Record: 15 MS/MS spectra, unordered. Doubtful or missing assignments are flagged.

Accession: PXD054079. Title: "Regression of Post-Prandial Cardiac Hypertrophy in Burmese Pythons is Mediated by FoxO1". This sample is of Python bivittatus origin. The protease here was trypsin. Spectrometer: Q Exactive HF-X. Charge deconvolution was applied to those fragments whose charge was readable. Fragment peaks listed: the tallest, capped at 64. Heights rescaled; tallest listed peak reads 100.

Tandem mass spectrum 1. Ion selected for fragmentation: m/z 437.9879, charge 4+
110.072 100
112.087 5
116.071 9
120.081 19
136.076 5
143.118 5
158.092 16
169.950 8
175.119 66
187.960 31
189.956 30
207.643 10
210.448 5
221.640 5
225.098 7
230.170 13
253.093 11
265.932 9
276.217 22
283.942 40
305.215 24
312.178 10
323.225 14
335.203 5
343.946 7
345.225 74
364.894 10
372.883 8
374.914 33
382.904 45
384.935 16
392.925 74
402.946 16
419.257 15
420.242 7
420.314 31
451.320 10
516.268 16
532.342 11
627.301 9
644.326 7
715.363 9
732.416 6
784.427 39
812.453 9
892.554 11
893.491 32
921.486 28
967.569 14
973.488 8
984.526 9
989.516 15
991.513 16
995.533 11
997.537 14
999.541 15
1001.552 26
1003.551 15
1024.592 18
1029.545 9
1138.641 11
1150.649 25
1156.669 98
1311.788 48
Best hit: [TMTpro]-GGIHDHIAQGFHR, probability 99%
Fragment matches: {"175.119": "y1 +R", "312.178": "y2 +H", "516.268": "y4 +GF", "644.326": "y5 +Q", "715.363": "y6 +A", "419.257": "b2 +[TMTpro]-GG", "532.342": "b3 +I", "335.203": "b4^2 +H", "784.427": "b5 +D", "921.486": "b6 +H", "158.092": "y1-NH3", "627.301": "y5-NH3", "893.491": "a6", "110.072": "H immonium", "112.087": "R-NH3 immonium", "120.081": "F immonium", "305.215": "tag ion"}

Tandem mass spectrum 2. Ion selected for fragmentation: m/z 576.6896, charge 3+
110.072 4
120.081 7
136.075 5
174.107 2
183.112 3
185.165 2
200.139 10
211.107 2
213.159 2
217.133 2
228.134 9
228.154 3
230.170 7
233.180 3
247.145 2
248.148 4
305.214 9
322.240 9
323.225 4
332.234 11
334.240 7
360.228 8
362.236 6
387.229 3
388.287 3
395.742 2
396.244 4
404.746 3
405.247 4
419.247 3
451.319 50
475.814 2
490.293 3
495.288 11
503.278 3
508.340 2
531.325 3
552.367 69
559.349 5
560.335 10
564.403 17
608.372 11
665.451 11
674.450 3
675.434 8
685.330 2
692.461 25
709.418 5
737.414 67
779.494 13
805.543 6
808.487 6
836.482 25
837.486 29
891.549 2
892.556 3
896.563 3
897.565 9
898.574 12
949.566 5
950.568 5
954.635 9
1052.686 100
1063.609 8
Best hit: [TMTpro]-W[Trp->Kynurenin]LEVINITK[TMTpro], probability 90%
Fragment matches: {"451.319": "y1 +K[TMTpro]", "552.367": "y2 +T", "665.451": "y3 +I", "779.494": "y4 +N", "495.288": "b1 +[TMTpro]-W[Trp->Kynurenin]", "608.372": "b2 +L", "737.414": "b3 +E", "836.482": "b4 +V", "949.566": "b5 +I", "1063.609": "b6 +N", "709.418": "a3", "808.487": "a4", "185.165": "internal VI-CO", "200.139": "internal IN-CO", "213.159": "internal VI", "228.134": "internal IN", "305.214": "tag ion", "950.568": "b5 13C"}

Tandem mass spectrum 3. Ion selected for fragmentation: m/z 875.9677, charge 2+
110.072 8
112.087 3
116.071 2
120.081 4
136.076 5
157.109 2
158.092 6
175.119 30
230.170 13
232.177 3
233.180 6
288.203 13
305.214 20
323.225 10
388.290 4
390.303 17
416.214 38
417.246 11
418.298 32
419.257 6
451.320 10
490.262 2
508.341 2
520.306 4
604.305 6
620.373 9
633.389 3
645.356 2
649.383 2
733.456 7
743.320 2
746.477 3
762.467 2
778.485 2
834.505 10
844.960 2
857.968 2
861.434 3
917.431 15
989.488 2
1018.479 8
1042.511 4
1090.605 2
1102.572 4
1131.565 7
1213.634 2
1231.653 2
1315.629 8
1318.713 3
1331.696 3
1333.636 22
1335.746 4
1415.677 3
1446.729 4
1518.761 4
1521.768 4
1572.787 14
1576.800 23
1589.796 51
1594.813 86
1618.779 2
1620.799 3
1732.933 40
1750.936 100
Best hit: [TMTpro]-IW[Oxidation]LTPSENSIDR, probability 90%
Fragment matches: {"175.119": "y1 +R", "490.262": "y4 +SID", "604.305": "y5 +N", "917.431": "y8 +PSE", "1018.479": "y9 +T", "1131.565": "y10 +L", "1333.636": "y11 +W[Oxidation]", "418.298": "b1 +[TMTpro]-I", "620.373": "b2 +W[Oxidation]", "733.456": "b3 +L", "834.505": "b4 +T", "157.109": "y1-H2O", "158.092": "y1-NH3", "1315.629": "y11-H2O", "390.303": "a1", "1750.936": "precursor", "112.087": "R-NH3 immonium", "305.214": "tag ion"}

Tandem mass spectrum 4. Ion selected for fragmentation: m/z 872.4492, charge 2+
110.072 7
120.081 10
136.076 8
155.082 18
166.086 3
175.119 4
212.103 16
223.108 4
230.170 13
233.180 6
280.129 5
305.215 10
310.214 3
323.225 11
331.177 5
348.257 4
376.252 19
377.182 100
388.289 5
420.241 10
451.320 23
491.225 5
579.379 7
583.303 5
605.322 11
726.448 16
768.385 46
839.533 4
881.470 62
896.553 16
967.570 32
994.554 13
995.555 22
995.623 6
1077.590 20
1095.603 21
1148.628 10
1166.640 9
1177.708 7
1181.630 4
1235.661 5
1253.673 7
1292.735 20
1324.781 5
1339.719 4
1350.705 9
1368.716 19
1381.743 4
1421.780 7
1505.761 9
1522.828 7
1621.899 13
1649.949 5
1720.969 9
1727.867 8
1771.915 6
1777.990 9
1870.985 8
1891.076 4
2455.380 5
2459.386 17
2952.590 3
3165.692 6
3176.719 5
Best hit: [TMTpro]-DGGAYILTASNPGGF, probability 99%
Fragment matches: {"166.086": "y1 +F", "223.108": "y2 +G", "280.129": "y3 +G", "377.182": "y4 +P", "491.225": "y5 +N", "420.241": "b1 +[TMTpro]-D", "605.322": "b4 +GGA", "768.385": "b5 +Y", "881.470": "b6 +I", "994.554": "b7 +L", "1095.603": "b8 +T", "1166.640": "b9 +A", "1253.673": "b10 +S", "1077.590": "b8-H2O", "1148.628": "b9-H2O", "1235.661": "b10-H2O", "155.082": "internal PG", "212.103": "internal NP", "120.081": "F immonium", "136.076": "Y immonium", "305.215": "tag ion"}

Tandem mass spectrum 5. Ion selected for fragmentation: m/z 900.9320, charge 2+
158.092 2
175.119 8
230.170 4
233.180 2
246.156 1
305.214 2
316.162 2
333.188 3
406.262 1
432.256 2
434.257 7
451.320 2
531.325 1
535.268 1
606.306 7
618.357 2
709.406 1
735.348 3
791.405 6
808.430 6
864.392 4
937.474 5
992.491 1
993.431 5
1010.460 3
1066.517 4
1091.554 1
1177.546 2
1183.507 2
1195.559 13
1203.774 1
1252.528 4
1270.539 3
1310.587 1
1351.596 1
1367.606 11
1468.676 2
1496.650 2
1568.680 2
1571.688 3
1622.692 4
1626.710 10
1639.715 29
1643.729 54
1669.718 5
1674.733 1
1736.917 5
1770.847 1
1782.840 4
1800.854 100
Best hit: [TMTpro]-EGDEEEW[Trp->Kynurenin]SVVSAR, probability 90%
Fragment matches: {"175.119": "y1 +R", "246.156": "y2 +A", "333.188": "y3 +S", "432.256": "y4 +V", "531.325": "y5 +V", "618.357": "y6 +S", "808.430": "y7 +W[Trp->Kynurenin]", "937.474": "y8 +E", "1066.517": "y9 +E", "1195.559": "y10 +E", "1310.587": "y11 +D", "1367.606": "y12 +G", "434.257": "b1 +[TMTpro]-E", "606.306": "b3 +GD", "735.348": "b4 +E", "864.392": "b5 +E", "993.431": "b6 +E", "1183.507": "b7 +W[Trp->Kynurenin]", "1270.539": "b8 +S", "1468.676": "b10 +VV", "158.092": "y1-NH3", "316.162": "y3-NH3", "791.405": "y7-NH3", "1177.546": "y10-H2O", "1252.528": "b8-H2O", "1351.596": "b9-H2O", "406.262": "a1", "1800.854": "precursor", "305.214": "tag ion"}

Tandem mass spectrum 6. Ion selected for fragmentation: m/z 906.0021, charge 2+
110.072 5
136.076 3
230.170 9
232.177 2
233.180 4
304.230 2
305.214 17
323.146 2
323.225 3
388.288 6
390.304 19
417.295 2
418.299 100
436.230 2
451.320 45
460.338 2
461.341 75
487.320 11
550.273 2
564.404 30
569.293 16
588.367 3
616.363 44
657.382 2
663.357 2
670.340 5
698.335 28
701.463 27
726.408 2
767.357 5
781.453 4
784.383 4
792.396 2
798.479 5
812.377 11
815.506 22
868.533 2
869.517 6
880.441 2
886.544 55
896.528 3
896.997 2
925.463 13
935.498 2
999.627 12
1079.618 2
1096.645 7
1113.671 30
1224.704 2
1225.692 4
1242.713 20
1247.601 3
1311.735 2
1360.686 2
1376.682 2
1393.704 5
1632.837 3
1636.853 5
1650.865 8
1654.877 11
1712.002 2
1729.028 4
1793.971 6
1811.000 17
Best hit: [TMTpro]-LC[Trioxidation]ENIANHLK[TMTpro], probability 90%
Fragment matches: {"451.320": "y1 +K[TMTpro]", "564.404": "y2 +L", "701.463": "y3 +H", "815.506": "y4 +N", "886.544": "y5 +A", "999.627": "y6 +I", "1113.671": "y7 +N", "1242.713": "y8 +E", "1393.704": "y9 +C[Trioxidation]", "418.299": "b1 +[TMTpro]-L", "569.293": "b2 +C[Trioxidation]", "698.335": "b3 +E", "812.377": "b4 +N", "925.463": "b5 +I", "1247.601": "b8 +ANH", "1360.686": "b9 +L", "798.479": "y4-NH3", "869.517": "y5-NH3", "1096.645": "y7-NH3", "1224.704": "y8-H2O", "1225.692": "y8-NH3", "1376.682": "y9-NH3", "390.304": "a1", "670.340": "a3", "784.383": "a4", "896.997": "precursor-H2O^2", "1811.000": "precursor", "323.146": "internal ANH", "436.230": "internal IANH", "110.072": "H immonium", "305.214": "tag ion"}

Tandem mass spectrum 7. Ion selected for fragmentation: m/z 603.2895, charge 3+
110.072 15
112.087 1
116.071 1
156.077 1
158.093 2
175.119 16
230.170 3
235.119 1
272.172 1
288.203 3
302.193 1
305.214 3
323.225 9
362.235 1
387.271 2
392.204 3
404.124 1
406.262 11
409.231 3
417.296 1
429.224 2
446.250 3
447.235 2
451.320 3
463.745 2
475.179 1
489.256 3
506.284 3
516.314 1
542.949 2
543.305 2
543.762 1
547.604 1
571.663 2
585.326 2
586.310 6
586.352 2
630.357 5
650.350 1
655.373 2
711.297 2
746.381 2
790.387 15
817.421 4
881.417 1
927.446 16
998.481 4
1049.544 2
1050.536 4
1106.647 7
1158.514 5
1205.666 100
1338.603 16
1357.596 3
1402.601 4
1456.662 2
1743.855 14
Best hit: [TMTpro]-TPM[Oxidation]C[Carbamidomethyl]AHC[Carbamidomethyl]NQ[Deamidated]VIR, probability 65%; else [TMTpro]-TP[Oxidation]MC[Carbamidomethyl]AHC[Carbamidomethyl]NQ[Deamidated]VIR, probability 30%
The doubt is over which residue is modified.
Fragment matches for the first candidate: {"175.119": "y1 +R", "288.203": "y2 +I", "387.271": "y3 +V", "516.314": "y4 +Q[Deamidated]", "630.357": "y5 +N", "790.387": "y6 +C[Carbamidomethyl]", "927.446": "y7 +H", "998.481": "y8 +A", "1158.514": "y9 +C[Carbamidomethyl]", "1402.601": "y11 +PM[Oxidation]", "406.262": "b1 +[TMTpro]-T", "650.350": "b3 +PM[Oxidation]", "881.417": "b5 +C[Carbamidomethyl]A", "711.297": "b9^2", "158.093": "y1-NH3", "1338.603": "y11-CH4SO", "586.352": "b3-CH4SO", "746.381": "b4-CH4SO", "817.421": "b5-CH4SO", "1357.596": "b9-CH4SO", "1456.662": "b10-CH4SO", "404.124": "internal C[Carbamidomethyl]NQ[Deamidated]", "110.072": "H immonium", "112.087": "R-NH3 immonium", "305.214": "tag ion"}

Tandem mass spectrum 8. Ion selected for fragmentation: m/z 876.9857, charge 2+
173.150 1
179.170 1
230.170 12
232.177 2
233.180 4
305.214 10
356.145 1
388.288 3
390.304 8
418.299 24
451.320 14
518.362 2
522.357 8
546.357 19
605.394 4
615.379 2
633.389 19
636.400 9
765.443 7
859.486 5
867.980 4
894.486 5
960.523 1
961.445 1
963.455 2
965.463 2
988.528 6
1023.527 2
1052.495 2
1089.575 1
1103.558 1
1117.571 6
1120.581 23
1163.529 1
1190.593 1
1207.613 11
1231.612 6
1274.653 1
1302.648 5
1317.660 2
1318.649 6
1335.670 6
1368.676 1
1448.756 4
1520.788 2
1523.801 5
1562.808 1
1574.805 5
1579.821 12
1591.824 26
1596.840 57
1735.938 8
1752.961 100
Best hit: [TMTpro]-LQSPEEENAK[TMTpro], probability 99%
Fragment matches: {"451.320": "y1 +K[TMTpro]", "522.357": "y2 +A", "636.400": "y3 +N", "765.443": "y4 +E", "894.486": "y5 +E", "1023.527": "y6 +E", "1120.581": "y7 +P", "1207.613": "y8 +S", "1335.670": "y9 +Q", "418.299": "b1 +[TMTpro]-L", "546.357": "b2 +Q", "633.389": "b3 +S", "859.486": "b5 +PE", "988.528": "b6 +E", "1117.571": "b7 +E", "1231.612": "b8 +N", "1302.648": "b9 +A", "1103.558": "y7-NH3", "1190.593": "y8-NH3", "1317.660": "y9-H2O", "1318.649": "y9-NH3", "615.379": "b3-H2O", "390.304": "a1", "518.362": "a2", "605.394": "a3", "1089.575": "a7", "1274.653": "a9", "867.980": "precursor-H2O^2", "1752.961": "precursor", "356.145": "internal PEE", "305.214": "tag ion"}

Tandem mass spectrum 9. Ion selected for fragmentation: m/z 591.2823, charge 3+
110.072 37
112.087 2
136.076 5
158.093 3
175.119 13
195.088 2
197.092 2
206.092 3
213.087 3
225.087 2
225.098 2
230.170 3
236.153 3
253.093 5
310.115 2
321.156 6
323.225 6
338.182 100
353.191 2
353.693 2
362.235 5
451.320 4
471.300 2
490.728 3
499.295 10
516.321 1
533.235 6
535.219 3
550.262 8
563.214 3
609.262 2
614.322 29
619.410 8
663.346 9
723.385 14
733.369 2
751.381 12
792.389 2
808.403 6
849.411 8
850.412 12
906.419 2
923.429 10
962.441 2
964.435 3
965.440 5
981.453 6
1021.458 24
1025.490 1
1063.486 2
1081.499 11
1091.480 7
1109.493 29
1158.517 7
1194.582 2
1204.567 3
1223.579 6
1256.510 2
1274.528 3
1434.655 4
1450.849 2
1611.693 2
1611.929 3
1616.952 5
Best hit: [TMTpro]-GHDHGN[Deamidated]GELPDYR, probability 99%
Fragment matches: {"175.119": "y1 +R", "338.182": "y2 +Y", "550.262": "y4 +PD", "663.346": "y5 +L", "792.389": "y6 +E", "849.411": "y7 +G", "964.435": "y8 +N[Deamidated]", "1021.458": "y9 +G", "1158.517": "y10 +H", "362.235": "b1 +[TMTpro]-G", "499.295": "b2 +H", "614.322": "b3 +D", "751.381": "b4 +H", "808.403": "b5 +G", "923.429": "b6 +N[Deamidated]", "490.728": "b7^2 +G", "1109.493": "b8 +E", "1434.655": "b11 +LPD", "158.093": "y1-NH3", "321.156": "y2-NH3", "533.235": "y4-NH3", "1256.510": "y11-NH3", "733.369": "b4-H2O", "962.441": "b7-H2O", "1091.480": "b8-H2O", "1204.567": "b9-H2O", "471.300": "a2", "723.385": "a4", "1081.499": "a8", "195.088": "internal HG", "213.087": "internal PD", "225.098": "internal HD-CO", "253.093": "internal HD", "310.115": "internal DHG", "110.072": "H immonium", "112.087": "R-NH3 immonium", "136.076": "Y immonium"}

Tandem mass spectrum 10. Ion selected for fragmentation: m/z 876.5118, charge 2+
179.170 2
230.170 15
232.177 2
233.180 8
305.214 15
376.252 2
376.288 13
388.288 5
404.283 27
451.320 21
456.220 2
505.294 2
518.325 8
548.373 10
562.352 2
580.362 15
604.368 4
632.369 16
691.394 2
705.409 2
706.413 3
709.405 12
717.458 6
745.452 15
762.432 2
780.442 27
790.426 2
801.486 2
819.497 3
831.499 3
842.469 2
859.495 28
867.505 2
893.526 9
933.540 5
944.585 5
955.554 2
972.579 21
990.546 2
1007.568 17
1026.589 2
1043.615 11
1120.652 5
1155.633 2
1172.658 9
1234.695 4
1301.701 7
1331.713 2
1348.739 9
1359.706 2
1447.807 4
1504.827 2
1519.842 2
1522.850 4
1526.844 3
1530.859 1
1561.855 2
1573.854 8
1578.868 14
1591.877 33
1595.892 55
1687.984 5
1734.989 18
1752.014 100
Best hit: [TMTpro]-VNNLNIAEEK[TMTpro], probability 99%
Fragment matches: {"451.320": "y1 +K[TMTpro]", "580.362": "y2 +E", "709.405": "y3 +E", "780.442": "y4 +A", "893.526": "y5 +I", "1007.568": "y6 +N", "1120.652": "y7 +L", "1234.695": "y8 +N", "1348.739": "y9 +N", "404.283": "b1 +[TMTpro]-V", "518.325": "b2 +N", "632.369": "b3 +N", "745.452": "b4 +L", "859.495": "b5 +N", "972.579": "b6 +I", "1043.615": "b7 +A", "1172.658": "b8 +E", "1301.701": "b9 +E", "562.352": "y2-H2O", "691.394": "y3-H2O", "762.432": "y4-H2O", "990.546": "y6-NH3", "1331.713": "y9-NH3", "842.469": "b5-NH3", "955.554": "b6-NH3", "1026.589": "b7-NH3", "1155.633": "b8-NH3", "376.288": "a1", "604.368": "a3", "717.458": "a4", "831.499": "a5", "944.585": "a6", "867.505": "precursor-H2O^2", "1752.014": "precursor", "456.220": "internal NNLN", "305.214": "tag ion"}

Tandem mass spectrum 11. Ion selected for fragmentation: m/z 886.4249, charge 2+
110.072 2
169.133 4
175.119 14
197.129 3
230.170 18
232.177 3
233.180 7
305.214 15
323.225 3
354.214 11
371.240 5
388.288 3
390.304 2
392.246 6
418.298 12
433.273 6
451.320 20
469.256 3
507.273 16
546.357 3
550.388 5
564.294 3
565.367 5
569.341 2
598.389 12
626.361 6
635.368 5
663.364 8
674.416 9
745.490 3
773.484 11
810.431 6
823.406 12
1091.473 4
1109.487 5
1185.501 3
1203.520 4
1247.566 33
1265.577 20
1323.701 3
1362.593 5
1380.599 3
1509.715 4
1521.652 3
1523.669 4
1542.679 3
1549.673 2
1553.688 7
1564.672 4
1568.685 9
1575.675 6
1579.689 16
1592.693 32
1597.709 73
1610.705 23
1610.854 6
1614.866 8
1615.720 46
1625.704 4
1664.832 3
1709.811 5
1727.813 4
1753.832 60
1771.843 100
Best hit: none found

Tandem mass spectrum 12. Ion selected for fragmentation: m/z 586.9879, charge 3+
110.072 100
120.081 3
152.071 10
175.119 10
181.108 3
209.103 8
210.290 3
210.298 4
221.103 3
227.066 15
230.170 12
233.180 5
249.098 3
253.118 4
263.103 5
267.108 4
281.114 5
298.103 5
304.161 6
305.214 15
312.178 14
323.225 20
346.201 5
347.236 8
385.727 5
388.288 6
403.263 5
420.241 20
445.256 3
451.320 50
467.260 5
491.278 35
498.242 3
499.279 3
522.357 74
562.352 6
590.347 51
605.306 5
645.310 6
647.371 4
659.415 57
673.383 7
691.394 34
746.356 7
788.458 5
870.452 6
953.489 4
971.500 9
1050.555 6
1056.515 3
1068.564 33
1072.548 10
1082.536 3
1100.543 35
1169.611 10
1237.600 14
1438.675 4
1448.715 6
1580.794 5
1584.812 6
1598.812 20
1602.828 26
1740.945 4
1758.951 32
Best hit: not identified

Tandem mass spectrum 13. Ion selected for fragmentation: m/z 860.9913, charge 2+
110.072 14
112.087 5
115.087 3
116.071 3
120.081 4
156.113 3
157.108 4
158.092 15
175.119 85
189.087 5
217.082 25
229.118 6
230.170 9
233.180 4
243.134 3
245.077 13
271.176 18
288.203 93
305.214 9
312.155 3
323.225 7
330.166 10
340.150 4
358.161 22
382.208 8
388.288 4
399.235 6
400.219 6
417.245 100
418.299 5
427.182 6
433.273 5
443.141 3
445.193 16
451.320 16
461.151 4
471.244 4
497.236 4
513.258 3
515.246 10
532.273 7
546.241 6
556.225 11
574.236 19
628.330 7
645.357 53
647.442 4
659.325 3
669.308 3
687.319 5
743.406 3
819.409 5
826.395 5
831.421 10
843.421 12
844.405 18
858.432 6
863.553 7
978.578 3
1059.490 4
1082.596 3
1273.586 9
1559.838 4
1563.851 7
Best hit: [TMTpro]-QFYN[Deamidated]GIEIK[TMTpro], probability 40%; else other, probability 60%
Fragment matches: {"451.320": "y1 +K[TMTpro]", "863.553": "y5", "978.578": "y6 +N[Deamidated]", "433.273": "b1 +[TMTpro]-Q", "743.406": "b3 +FY", "858.432": "b4 +N[Deamidated]", "120.081": "F immonium", "305.214": "tag ion"}

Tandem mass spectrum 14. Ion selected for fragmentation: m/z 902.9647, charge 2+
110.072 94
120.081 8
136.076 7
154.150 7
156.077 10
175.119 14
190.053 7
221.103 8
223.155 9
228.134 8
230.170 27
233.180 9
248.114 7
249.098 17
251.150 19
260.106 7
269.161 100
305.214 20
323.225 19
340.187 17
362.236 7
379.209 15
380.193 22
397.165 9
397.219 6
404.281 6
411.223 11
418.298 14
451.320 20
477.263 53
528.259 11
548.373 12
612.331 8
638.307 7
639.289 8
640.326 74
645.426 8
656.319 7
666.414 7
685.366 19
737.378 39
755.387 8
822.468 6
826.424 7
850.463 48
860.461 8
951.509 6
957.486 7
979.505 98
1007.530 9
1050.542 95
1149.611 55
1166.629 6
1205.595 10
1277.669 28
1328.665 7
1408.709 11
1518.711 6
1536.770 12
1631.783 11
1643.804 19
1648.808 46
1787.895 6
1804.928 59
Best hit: [TMTpro]-GDYPLEAVQMQHL, probability 99%
Fragment matches: {"269.161": "y2 +HL", "397.219": "y3 +Q", "528.259": "y4 +M", "656.319": "y5 +Q", "755.387": "y6 +V", "826.424": "y7 +A", "1328.665": "y11", "362.236": "b1 +[TMTpro]-G", "477.263": "b2 +D", "640.326": "b3 +Y", "737.378": "b4 +P", "850.463": "b5 +L", "979.505": "b6 +E", "1050.542": "b7 +A", "1149.611": "b8 +V", "1277.669": "b9 +Q", "1408.709": "b10 +M", "1536.770": "b11 +Q", "251.150": "y2-H2O", "379.209": "y3-H2O", "380.193": "y3-NH3", "639.289": "y5-NH3", "612.331": "a3", "822.468": "a5", "951.509": "a6", "1804.928": "precursor", "228.134": "internal VQ", "260.106": "internal QM", "340.187": "internal PLE", "397.165": "internal MQH", "411.223": "internal PLEA", "110.072": "H immonium", "136.076": "Y immonium", "305.214": "tag ion"}

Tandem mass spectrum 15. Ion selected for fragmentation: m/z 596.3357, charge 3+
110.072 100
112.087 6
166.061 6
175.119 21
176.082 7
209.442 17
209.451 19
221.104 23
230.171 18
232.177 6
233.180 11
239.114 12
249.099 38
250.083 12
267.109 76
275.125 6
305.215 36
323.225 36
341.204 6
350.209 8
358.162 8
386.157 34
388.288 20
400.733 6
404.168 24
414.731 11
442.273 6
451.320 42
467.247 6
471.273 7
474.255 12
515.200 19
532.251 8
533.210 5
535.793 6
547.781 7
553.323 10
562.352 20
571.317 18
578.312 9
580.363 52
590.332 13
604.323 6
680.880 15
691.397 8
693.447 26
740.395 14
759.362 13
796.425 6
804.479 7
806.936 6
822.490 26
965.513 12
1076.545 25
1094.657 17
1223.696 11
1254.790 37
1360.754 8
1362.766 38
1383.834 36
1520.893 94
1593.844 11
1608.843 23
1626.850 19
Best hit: EHHEK[TMTpro]ELEK[TMTpro], probability 99%
Fragment matches: {"451.320": "y1 +K[TMTpro]", "580.363": "y2 +E", "693.447": "y3 +L", "822.490": "y4 +E", "1254.790": "y5 +K[TMTpro]", "1383.834": "y6 +E", "1520.893": "y7 +H", "553.323": "y8^3 +H", "267.109": "b2 +EH", "404.168": "b3 +H", "533.210": "b4 +E", "965.513": "b5 +K[TMTpro]", "547.781": "b6^2 +E", "604.323": "b7^2 +L", "562.352": "y2-H2O", "804.479": "y4-H2O", "249.099": "b2-H2O", "386.157": "b3-H2O", "515.200": "b4-H2O", "474.255": "b5-H2O^2", "1076.545": "b6-H2O", "239.114": "a2", "590.332": "precursor-H2O^3", "275.125": "internal HH", "691.397": "internal EK[TMTpro]E", "110.072": "H immonium", "305.215": "tag ion"}